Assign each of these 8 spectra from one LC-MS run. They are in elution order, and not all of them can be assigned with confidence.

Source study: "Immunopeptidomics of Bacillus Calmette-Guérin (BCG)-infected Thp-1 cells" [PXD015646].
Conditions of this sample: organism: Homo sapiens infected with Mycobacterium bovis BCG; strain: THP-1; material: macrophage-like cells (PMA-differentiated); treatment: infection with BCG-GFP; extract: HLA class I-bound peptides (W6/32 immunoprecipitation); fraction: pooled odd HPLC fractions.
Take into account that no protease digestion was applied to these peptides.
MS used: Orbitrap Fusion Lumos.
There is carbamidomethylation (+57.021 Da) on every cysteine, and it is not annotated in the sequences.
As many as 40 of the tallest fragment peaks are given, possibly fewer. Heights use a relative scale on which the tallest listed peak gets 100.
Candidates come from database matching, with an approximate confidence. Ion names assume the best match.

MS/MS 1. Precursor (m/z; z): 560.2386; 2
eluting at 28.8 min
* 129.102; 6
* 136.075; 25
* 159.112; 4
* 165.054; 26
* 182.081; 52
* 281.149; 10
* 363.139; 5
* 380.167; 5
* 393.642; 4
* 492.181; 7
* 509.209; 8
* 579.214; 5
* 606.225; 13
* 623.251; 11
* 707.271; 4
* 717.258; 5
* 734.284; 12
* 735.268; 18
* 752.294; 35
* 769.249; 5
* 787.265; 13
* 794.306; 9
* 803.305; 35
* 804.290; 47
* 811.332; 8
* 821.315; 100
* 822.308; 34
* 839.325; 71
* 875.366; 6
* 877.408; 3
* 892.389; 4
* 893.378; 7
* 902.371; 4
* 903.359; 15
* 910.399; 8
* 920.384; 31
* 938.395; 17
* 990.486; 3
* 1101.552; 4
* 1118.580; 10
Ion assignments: b7-H2O 821.315; b7 839.325; y1 182.081; b6 752.294; b8-H2O 920.384; imm(Y) 136.075; b6-NH3 735.268; b8 938.395; b5-NH3 606.225; b6-H2O 734.284; b5 623.251; y2 281.149; a8 910.399; a7 811.332; b4 509.209; b4-NH3 492.181; b3-NH3 363.139; b3 380.167
Sequences that fit:
#1 QNHENESVY	0.99
Error: -0.2 ppm

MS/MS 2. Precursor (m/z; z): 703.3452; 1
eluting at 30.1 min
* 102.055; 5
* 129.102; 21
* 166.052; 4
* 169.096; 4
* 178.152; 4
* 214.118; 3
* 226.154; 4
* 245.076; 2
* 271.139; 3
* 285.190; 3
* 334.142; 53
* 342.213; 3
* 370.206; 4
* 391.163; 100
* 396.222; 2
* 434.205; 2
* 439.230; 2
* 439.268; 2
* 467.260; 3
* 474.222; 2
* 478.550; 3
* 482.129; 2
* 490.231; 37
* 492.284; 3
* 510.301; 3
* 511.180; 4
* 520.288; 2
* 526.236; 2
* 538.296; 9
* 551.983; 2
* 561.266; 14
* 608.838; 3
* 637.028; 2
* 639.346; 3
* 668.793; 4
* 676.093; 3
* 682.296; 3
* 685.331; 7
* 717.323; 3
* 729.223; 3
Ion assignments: y4 391.163; y3 334.142; y5 490.231; y6 561.266; b7 538.296; parent-H2O 685.331; y1-CH4SO 102.055; b5 370.206; int(PA) 169.096; y1 166.052; b3 214.118; a7 510.301; parent-CH4SO 639.346; b6 467.260; a5 342.213; b7-H2O 520.288
Sequences that fit:
#1 AAAVGPAM[+15.9949]	0.99
Error: +1.2 ppm

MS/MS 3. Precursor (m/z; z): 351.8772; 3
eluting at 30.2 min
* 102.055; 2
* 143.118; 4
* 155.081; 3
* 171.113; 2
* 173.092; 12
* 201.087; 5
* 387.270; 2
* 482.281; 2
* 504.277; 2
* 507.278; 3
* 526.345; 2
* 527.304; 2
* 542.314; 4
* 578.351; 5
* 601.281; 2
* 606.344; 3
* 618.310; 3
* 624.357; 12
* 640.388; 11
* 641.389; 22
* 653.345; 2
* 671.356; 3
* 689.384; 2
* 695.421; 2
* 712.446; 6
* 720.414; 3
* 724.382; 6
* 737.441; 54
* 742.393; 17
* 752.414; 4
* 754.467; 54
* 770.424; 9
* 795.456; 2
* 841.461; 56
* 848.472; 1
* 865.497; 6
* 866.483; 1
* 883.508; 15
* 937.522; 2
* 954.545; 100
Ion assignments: y8 954.545; y6-NH3 737.441; y6 754.467; y7 883.508; int(AE-CO) 173.092; y5-NH3 640.388; y7-H2O 865.497; int(AE) 201.087; a2 143.118; imm(E) 102.055; y3 387.270; b2 171.113; y4-NH3 526.345; y8-NH3 937.522; y7-NH3 866.483
Sequences that fit:
#1 VAEPNRRVL	0.99
Error: +0.7 ppm

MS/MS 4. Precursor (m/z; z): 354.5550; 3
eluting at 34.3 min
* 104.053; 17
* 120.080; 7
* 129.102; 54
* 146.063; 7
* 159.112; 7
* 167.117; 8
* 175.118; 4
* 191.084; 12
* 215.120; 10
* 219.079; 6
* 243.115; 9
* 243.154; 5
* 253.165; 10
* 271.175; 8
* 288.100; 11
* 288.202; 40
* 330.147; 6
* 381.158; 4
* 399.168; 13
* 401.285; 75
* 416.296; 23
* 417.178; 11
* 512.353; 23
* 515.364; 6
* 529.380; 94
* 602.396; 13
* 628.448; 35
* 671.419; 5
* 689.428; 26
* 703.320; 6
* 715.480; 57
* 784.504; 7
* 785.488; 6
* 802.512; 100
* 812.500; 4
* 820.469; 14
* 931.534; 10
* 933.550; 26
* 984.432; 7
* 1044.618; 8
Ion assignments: y7 802.512; y4 529.380; y3 401.285; y6 715.480; y2 288.202; y5 628.448; y8 933.550; y4-NH3 512.353; imm(M) 104.053; int(MS-CO) 191.084; b4-NH3 417.178; b2-NH3 243.115; y2-NH3 271.175; y7-H2O 784.504; y7-NH3 785.488; b3-NH3 330.147; int(MS) 219.079
Sequences that fit:
#1 KMSSVKLRL	0.99
Error: +0.5 ppm

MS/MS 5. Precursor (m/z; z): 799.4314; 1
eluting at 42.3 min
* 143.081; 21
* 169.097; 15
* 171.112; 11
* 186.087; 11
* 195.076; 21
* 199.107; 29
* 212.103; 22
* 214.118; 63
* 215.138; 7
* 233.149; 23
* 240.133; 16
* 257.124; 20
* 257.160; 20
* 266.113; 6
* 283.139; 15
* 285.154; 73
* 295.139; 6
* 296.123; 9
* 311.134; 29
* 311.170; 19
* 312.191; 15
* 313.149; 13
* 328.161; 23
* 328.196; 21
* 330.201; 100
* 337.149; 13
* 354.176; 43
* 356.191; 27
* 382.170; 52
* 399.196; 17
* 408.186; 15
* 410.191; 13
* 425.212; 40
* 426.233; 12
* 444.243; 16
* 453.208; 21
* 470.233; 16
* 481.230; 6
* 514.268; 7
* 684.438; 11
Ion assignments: y3 330.201; b4 285.154; b3 214.118; int(AANP) 354.176; int(PT) 199.107; b5 356.191; int(AAAN) 328.161; y2 233.149; int(NP) 212.103; a5 328.196; b2 143.081; b6-NH3 453.208; int(AAN) 257.124; a4 257.160; y4 444.243; b6 470.233; y3-H2O 312.191; int(ANP) 283.139; int(NPT) 313.149; y4-H2O 426.233; int(AN) 186.087; int(PT-CO) 171.112; y2-H2O 215.138; int(NPT-H2O) 295.139
Sequences that fit:
#1 AAAAANPTL	0.99
Error: +0.7 ppm

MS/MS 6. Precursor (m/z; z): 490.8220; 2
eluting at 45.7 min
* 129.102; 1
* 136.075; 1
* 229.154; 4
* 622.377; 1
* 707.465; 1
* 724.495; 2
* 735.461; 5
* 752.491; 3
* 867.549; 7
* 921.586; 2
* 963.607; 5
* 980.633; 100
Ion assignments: parent 980.633; b7-NH3 735.461; y2 229.154; b7 752.491; a7 724.495; b6-NH3 622.377
Sequences that fit:
#1 RAARALLPL	0.60

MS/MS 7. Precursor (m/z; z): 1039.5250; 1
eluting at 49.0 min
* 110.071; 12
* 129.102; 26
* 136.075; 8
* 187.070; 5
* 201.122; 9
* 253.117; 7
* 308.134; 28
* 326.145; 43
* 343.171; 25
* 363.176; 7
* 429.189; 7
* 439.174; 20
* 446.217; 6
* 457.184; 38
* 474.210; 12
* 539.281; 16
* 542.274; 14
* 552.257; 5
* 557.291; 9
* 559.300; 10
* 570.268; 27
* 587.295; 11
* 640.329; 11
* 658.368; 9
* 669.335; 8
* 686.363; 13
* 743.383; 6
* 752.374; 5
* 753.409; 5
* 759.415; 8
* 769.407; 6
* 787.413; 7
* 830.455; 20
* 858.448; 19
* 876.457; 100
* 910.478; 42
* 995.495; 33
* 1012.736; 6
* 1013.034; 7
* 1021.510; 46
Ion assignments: parent-H2O 1021.510; y8 910.478; b4-NH3 457.184; b5-NH3 570.268; b3 343.171; a8 830.455; b8 858.448; b6 686.363; b4 474.210; b5 587.295; a5 559.300; a6 658.368; a7 759.415; b6-NH3 669.335; imm(Y) 136.075; b7 787.413; y2 253.117; a4 446.217; b2 187.070
Sequences that fit:
#1 EGRMIVTAY	0.99
Error: +0.9 ppm

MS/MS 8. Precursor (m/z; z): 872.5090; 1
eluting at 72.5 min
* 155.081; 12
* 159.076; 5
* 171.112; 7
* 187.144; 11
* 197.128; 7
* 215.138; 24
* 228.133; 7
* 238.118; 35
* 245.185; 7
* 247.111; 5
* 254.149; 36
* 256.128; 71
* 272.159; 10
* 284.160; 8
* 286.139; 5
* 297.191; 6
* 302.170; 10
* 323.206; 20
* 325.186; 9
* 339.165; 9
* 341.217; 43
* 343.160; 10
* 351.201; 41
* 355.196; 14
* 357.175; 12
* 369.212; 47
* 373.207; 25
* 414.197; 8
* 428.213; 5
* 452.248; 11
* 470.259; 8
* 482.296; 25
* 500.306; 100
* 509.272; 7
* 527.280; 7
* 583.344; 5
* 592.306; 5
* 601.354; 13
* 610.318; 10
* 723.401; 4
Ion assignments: y5 500.306; int(TPG) 256.128; int(ITPG) 369.212; int(TPG-H2O) 238.118; b4 373.207; y5-H2O 482.296; b4-H2O 355.196; y6 601.354; int(TPGT) 357.175; b5-H2O 452.248; b7-H2O 610.318; int(SIT) 302.170; b3 272.159; b5 470.259; int(SIT-H2O) 284.160; y2 245.185; b6 527.280; b6-H2O 509.272; b2 159.076; y6-H2O 583.344; b8-H2O 723.401
Sequences that fit:
#1 ASITPGTIL	0.99
Error: +0.3 ppm